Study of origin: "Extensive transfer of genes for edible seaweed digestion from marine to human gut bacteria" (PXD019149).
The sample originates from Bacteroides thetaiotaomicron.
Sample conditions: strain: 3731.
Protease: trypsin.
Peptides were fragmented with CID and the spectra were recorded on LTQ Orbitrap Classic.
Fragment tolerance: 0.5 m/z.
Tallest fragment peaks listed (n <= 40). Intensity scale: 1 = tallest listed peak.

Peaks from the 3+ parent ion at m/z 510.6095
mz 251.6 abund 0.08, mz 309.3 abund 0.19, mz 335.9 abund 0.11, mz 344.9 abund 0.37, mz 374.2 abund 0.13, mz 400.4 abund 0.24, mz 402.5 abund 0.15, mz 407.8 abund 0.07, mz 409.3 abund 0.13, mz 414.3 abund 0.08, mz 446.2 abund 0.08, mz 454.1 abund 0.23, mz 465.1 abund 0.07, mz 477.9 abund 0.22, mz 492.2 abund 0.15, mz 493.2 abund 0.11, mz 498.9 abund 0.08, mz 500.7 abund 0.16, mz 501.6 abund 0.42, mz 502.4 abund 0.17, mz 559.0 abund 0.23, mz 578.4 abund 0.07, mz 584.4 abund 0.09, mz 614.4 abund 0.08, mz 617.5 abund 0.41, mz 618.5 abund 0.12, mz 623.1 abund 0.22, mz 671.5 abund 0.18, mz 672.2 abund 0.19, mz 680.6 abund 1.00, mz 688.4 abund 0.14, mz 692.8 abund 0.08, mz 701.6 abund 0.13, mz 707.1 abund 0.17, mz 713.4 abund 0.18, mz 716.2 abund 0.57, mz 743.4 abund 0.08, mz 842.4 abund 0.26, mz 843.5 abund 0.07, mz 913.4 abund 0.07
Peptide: VADKVAEEADKAVGK (prob. 99%)
Chemical formula: C65H112N18O24
Bond coverage: 10 of 14
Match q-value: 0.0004
Neutral mass: 1528.807 Da
Order not shown by the fragments: V5-A6, A12-K15
Peak labels: {"y4": 374.2, "y5": 502.4, "y5++": 251.6, "y6": 617.5, "y6++": 309.3, "y7": 688.4, "y7++": 344.9, "y8++": 409.3, "y11++": 559.0, "y12++": 623.1, "y13++": 680.6, "y13+++": 454.1, "y14++": 716.2, "y14+++": 477.9, "b4": 414.3, "b6": 584.4, "b7": 713.4, "b8": 842.4, "b9": 913.4, "y7-H2O++": 335.9, "y8-H2O++": 400.4, "y13-H2O++ or y7-NH3": 671.5, "y6 isotope": 618.5, "b8 isotope": 843.5}